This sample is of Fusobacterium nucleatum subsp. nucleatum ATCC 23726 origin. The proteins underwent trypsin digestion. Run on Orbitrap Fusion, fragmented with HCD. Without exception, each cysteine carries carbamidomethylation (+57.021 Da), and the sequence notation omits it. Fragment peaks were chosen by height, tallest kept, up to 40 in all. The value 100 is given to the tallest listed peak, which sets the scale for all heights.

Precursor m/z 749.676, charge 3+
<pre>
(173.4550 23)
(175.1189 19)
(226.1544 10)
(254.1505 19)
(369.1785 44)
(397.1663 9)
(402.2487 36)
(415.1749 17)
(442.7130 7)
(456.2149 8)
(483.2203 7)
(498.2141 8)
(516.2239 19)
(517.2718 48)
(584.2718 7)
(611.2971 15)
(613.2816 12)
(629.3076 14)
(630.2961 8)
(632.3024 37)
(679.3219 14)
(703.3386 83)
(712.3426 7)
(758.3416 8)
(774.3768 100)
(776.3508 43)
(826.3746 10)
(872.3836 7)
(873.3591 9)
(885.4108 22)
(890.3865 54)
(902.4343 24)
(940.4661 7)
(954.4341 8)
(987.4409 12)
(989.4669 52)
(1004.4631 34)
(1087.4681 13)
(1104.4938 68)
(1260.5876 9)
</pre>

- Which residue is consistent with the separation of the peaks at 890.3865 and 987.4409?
  The peaks are 97.0544 apart, matching proline (P) with residue mass 97.0528.

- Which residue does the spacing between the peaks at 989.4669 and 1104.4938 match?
  The residue mass of aspartate (D) is 115.0269, which matches the gap of 115.0269.

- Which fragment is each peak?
    175.12 y1 +R
  402.25 y3 +QV
  517.27 y4 +D
  632.30 y5 +D
  703.34 y6 +A
  774.38 y7 +A
  902.43 y8 +Q
  989.47 y9 +S
  1104.49 y10 +D
  1260.59 y11 +K(+27.99)
  679.32 y12 2+ +P
  415.17 b3 +NYH
  516.22 b4 +T
  629.31 b5 +L
  776.35 b6 +M(+15.99)
  890.39 b7 +N
  987.44 b8 +P
  885.41 y8-NH3
  442.71 y8-H2O 2+
  1087.47 y10-NH3
  397.17 b3-H2O
  498.21 b4-H2O
  611.30 b5-H2O
  712.34 b6-CH4SO
  758.34 b6-H2O
  872.38 b7-H2O
  873.36 b7-NH3
  226.15 int(PK(+27.99)-CO)
  254.15 int(PK(+27.99))
  369.18 int(PK(+27.99)D)
  483.22 int(NPK(+27.99)D)
  584.27 int(PK(+27.99)DSQ)

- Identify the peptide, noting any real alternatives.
  NYHTLM(+15.99)NPK(+27.99)DSQAADDQVR
Estimated confidence: probable

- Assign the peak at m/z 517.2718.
  mz=517.2718; ion=y4; description=the last 4 residues (DQVR), charge 1+